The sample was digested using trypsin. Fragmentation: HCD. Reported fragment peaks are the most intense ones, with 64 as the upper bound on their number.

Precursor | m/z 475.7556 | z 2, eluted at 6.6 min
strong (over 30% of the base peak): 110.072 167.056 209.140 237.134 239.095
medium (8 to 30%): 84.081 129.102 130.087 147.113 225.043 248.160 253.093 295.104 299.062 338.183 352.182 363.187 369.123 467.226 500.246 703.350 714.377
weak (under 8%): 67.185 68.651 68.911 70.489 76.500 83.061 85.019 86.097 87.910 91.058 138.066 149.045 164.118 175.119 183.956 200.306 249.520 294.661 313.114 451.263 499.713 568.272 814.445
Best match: HVTIHDTK 0.99
Modified residues: none; Elemental formula: C41H67N13O13; Error: -1.6 ppm; Share of listed intensity explained: 61%; Backbone bonds with an ion: 6 of 7; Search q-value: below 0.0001
Matched peaks: y1 at 147.113; y2 at 248.160; y3 at 363.187; y4 at 500.246; y6 at 714.377; b2 at 237.134; b3 at 338.183; b4 at 451.263; b6 at 703.350; b6 2+ at 352.182; y1-H2O at 129.102; y1-NH3 at 130.087; a2 at 209.140; int HD at 253.093; int TIHD at 467.226; immonium K-NH3 at 84.081; immonium L/I at 86.097; immonium H at 110.072